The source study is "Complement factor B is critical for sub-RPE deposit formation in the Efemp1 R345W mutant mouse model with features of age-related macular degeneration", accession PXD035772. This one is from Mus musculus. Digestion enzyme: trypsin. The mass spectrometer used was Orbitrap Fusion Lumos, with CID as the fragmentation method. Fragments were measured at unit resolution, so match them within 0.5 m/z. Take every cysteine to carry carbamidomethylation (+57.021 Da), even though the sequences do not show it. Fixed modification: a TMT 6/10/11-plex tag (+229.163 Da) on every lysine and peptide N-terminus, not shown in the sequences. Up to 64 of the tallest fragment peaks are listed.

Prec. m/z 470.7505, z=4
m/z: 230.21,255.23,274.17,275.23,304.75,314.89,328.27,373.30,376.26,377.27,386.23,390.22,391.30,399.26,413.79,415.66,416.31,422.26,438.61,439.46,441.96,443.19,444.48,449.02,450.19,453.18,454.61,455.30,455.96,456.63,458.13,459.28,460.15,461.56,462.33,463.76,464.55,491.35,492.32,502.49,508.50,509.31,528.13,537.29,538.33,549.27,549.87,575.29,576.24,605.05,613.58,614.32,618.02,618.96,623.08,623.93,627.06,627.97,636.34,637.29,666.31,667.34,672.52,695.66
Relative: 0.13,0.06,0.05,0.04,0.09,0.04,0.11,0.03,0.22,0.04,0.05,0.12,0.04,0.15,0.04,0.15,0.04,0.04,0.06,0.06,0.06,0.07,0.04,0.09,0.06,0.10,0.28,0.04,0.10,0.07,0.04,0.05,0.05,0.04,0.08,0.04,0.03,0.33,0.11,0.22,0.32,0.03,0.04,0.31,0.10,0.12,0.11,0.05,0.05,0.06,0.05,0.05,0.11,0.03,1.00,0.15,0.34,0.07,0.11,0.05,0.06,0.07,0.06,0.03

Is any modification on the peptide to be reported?
No, none.

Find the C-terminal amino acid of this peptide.
K, that is, lysine.

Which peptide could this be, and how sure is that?
1) CFVFDRPTHDK (prob. 99%)

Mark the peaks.
328.27  y6^3+
376.26  y1
377.27  y1 iso1
390.22  b1
391.30  b1 iso1
413.79  y5^2+
415.66  y8^3+
491.35  y2
492.32  y2 iso1
502.49  b10^3+
537.29  b2
538.33  b2 iso1
549.27  y7^2+
618.02  b8-H2O^2+
623.08  y8^2+
627.06  b8^2+
636.34  b3
637.29  b3 iso1

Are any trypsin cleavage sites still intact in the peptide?
No missed sites.

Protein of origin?
Guanylate-binding protein 6 (Gbp6, A0A0G2JDV3), residues 231 to 241 (not unique: other genes encoding it, 2).